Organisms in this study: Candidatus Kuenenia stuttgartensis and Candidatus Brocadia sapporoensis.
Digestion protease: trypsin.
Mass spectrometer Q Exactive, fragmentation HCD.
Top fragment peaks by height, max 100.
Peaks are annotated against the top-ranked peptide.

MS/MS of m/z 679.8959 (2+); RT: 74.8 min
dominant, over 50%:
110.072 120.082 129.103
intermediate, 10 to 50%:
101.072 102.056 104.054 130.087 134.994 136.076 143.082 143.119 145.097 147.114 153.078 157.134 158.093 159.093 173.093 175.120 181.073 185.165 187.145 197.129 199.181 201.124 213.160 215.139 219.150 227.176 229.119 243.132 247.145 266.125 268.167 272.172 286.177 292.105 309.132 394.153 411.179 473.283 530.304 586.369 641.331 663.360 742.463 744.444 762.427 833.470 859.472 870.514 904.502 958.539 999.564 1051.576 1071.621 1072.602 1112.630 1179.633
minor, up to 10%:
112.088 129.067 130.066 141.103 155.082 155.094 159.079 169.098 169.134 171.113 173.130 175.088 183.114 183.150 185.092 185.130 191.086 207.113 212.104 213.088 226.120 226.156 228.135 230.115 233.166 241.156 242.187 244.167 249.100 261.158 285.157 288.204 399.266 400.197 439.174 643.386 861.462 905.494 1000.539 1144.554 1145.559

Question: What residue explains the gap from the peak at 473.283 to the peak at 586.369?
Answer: That is a gap of 113.086, so it matches leucine or isoleucine (L/I) (residue mass 113.084).

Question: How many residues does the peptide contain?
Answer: It has 12 residues.

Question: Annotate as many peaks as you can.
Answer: {"175.120": "y1", "288.204": "y2", "473.283": "y4", "586.369": "y5", "742.463": "y7", "870.514": "y8", "999.564": "y9", "247.145": "b2", "158.093": "y1-NH3", "219.150": "a2", "101.072": "immonium Q", "102.056": "immonium E", "112.088": "immonium R-NH3", "120.082": "immonium F"}

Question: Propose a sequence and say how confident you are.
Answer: FVIEQGVIGQIR, probability 99%

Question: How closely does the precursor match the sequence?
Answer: Referenced to the computed m/z of 679.8932, the error is +4.0 ppm.

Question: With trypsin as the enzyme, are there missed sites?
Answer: None present.